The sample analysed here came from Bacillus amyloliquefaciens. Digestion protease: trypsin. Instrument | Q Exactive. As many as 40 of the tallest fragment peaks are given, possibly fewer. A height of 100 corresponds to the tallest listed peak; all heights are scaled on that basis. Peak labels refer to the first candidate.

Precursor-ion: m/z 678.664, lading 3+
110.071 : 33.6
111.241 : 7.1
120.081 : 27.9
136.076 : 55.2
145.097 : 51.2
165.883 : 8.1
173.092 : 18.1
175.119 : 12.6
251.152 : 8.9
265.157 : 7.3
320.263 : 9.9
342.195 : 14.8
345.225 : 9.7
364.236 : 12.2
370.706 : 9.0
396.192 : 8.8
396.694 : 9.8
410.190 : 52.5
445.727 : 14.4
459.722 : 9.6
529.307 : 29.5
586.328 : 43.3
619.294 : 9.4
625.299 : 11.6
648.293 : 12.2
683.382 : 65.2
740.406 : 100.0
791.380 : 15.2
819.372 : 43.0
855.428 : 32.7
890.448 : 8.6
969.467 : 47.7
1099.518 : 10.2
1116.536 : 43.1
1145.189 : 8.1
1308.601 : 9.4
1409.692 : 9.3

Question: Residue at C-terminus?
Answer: Arginine (R).

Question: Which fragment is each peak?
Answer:
- 110.071: imm H
- 120.081: imm F
- 145.097: a2
- 173.092: b2
- 175.119: y1
- 251.152: int HL
- 265.157: y5^2+
- 342.195: y7^2+
- 345.225: y3
- 370.706: y8^2+
- 410.190: b8^2+
- 459.722: b9^2+
- 529.307: y5
- 586.328: y6
- 625.299: b6
- 683.382: y7
- 740.406: y8
- 791.380: a8
- 819.372: b8
- 855.428: y9
- 969.467: y10
- 1099.518: y11-17
- 1116.536: y11
- 1409.692: y14

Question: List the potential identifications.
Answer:
- TADSHLGHVFNDGPGPSGLR (0.99)

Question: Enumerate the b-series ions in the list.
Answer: b2, b6, b8 and b9.

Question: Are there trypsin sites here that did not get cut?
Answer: It has none.

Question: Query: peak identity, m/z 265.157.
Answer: m/z 265.157 corresponds to y5^2+, i.e. the last 5 residues (PSGLR), charge 2+.